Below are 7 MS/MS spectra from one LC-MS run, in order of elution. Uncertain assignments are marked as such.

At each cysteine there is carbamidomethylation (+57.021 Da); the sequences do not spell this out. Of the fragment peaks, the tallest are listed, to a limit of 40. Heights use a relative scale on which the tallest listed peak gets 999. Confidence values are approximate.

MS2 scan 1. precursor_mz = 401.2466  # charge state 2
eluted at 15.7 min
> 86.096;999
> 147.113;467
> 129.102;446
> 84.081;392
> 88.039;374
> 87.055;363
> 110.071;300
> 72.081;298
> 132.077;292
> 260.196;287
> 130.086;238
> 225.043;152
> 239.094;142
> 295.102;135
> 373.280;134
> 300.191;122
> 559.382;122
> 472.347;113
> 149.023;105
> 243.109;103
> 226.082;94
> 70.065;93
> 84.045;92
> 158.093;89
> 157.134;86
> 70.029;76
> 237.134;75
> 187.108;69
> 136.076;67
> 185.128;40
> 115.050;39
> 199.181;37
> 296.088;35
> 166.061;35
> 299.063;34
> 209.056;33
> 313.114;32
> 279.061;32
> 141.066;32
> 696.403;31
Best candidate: NQSVLIK
Certainty: 0.90
Runners-up: none in contention
Modified residues: none | Monoisotopic mass: 800.4756 Da | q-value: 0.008 | Precursor neutral mass: 800.479 Da | Order not fixed by the main ion series: N1-Q2
Explained peaks:
immonium V: 72.081
immonium Q-17: 84.045
immonium K-17: 84.081
immonium L/I: 86.096
a1: 87.055
y1-18: 129.102
y1-17: 130.086
y1: 147.113
int(SV): 187.108
b2-17: 226.082
b2: 243.109
y2: 260.196
int(SVL): 300.191
b3-17: 313.114
y3: 373.280
y4: 472.347
y5: 559.382

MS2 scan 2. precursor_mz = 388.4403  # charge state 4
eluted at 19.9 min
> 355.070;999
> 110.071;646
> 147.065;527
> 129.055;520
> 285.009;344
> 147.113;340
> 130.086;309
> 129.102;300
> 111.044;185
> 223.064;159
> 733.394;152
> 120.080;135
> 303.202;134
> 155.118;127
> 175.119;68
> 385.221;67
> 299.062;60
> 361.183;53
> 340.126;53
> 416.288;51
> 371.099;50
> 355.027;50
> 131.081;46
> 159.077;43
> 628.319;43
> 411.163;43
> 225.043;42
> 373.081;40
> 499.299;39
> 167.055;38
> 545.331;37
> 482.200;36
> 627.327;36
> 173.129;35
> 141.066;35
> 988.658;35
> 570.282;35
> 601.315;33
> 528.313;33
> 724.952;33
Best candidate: ASDHAAQHGMELGVK
Certainty: 0.98
Runners-up: none in contention
Modified residues: none | Monoisotopic mass: 1549.7307 Da | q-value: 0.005 | Precursor neutral mass: 1549.732 Da | Order not fixed by the main ion series: A1-S2, D3-H4, A6-H8, G9-M10, G13-V14
Explained peaks:
immonium H: 110.071
y1-18: 129.102
y1-17: 130.086
a2: 131.081
b2-18: 141.066
y1: 147.113
b2: 159.077
y3: 303.202
int(SDH): 340.126
b4: 411.163
y4: 416.288
b5: 482.200
y5: 545.331
y7: 733.394

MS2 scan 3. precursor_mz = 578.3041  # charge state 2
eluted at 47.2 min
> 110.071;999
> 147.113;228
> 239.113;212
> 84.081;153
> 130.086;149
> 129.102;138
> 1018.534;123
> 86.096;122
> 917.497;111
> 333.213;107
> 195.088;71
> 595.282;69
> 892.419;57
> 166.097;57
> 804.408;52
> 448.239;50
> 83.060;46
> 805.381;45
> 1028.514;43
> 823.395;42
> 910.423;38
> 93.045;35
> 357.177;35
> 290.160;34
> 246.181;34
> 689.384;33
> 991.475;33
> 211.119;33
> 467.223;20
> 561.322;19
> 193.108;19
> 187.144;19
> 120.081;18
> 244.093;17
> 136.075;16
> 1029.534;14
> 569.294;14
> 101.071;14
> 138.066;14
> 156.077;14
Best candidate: HDKVDDLSKV
Certainty: 0.35
Runners-up: HDKVDDISKV (0.35)
Precursor neutral mass: 1154.594 Da
Explained peaks, assuming the first:
immonium K-17: 84.081
immonium L/I: 86.096
immonium H: 110.071
y2: 246.181
y3: 333.213
y5: 561.322
precursor-18^2: 569.294
b5: 595.282
b7-18: 805.381
b7: 823.395
b8-18: 892.419
b8: 910.423
y9: 1018.534

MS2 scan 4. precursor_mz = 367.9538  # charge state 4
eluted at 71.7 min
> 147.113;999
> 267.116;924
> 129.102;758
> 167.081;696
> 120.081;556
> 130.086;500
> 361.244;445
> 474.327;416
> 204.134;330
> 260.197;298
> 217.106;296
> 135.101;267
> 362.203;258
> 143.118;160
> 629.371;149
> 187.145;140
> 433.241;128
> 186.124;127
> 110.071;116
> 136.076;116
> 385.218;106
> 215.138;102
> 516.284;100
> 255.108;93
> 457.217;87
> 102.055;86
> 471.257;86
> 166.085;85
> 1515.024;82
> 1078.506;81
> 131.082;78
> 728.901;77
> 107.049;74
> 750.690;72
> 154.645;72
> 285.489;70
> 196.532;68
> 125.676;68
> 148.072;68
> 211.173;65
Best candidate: unknown
Precursor neutral mass: 1467.786 Da

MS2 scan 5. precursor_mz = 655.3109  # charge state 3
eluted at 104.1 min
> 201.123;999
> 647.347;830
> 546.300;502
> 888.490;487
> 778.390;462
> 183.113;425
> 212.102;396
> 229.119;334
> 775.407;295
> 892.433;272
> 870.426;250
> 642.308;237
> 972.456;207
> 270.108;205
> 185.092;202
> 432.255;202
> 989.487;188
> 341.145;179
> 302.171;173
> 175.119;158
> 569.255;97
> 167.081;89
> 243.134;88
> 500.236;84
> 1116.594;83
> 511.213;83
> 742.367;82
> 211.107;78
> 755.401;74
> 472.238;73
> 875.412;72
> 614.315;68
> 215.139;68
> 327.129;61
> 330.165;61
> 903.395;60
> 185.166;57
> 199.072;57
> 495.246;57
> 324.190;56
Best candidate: not identified
Precursor neutral mass: 1962.911 Da

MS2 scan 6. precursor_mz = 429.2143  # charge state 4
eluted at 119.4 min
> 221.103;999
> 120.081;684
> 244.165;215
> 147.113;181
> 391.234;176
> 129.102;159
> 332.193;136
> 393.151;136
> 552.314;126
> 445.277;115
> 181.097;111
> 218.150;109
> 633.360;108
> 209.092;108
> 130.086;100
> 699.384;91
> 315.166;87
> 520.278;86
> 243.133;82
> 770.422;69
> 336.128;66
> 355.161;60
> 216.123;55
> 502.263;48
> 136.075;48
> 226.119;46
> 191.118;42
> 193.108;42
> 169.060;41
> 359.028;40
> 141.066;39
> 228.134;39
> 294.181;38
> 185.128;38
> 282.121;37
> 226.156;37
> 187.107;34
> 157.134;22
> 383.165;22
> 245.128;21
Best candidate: no confident match
Precursor neutral mass: 1712.828 Da

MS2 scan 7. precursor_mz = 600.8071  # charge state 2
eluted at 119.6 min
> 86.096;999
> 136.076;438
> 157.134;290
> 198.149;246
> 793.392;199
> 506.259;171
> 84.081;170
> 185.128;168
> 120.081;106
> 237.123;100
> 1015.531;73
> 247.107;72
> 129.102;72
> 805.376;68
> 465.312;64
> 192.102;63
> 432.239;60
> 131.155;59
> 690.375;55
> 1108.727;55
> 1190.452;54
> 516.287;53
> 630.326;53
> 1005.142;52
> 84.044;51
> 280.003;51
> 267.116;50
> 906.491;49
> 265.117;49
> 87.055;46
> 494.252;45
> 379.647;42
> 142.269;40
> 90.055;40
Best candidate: none found
Precursor neutral mass: 1199.600 Da

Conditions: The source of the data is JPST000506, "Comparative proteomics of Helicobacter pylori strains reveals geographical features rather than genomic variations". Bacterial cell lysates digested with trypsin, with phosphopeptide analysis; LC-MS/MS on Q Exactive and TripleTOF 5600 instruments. Digestion enzyme: trypsin.